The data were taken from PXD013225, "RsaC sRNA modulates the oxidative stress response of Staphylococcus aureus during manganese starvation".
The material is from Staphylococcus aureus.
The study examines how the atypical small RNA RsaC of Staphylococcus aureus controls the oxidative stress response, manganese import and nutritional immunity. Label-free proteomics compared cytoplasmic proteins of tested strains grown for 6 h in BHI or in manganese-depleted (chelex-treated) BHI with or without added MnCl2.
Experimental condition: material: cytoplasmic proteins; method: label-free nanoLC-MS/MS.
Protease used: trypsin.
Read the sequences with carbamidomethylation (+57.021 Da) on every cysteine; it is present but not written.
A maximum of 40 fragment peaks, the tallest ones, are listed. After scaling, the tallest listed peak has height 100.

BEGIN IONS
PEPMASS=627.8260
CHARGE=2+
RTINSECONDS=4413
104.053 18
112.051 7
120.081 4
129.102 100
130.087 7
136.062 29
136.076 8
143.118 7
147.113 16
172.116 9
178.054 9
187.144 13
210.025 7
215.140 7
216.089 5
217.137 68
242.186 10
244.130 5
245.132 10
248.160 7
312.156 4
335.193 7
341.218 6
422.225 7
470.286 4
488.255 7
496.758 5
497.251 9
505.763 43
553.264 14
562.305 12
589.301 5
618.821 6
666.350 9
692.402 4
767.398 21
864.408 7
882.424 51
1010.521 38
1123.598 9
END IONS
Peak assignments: y1 = 147.113; y2 = 248.160; y3 = 335.193; y4 = 422.225; y5 = 553.264; y6 = 666.350; y7 = 767.398; y8 = 882.424; y9 = 1010.521; y9²⁺ = 505.763; y10 = 1123.598; y10²⁺ = 562.305; b2 = 245.132; b4 = 488.255; b5 = 589.301; y1-H2O = 129.102; y1-NH3 = 130.087; y8-H2O = 864.408; y9-H2O²⁺ = 496.758; y9-NH3²⁺ = 497.251; a2 = 217.137; prec-H2O²⁺ = 618.821; internal TI-CO = 187.144; internal TI = 215.140; internal LK = 242.186; internal KD = 244.130; imm M = 104.053
Putative peptide: MLKDTIMSSTK
Est. probability: 99%
PTMs: none; Elemental formula: C52H95N13O18S2; Monoisotopic mass: 1253.6359 Da; Precursor mass error: +1.2 ppm; Explained intensity: 83%; Bond coverage: 10 of 10; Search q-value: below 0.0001; Protein's organism: Staphylococcus aureus; Precursor neutral mass: 1253.637 Da; Residues whose order the peaks leave open: none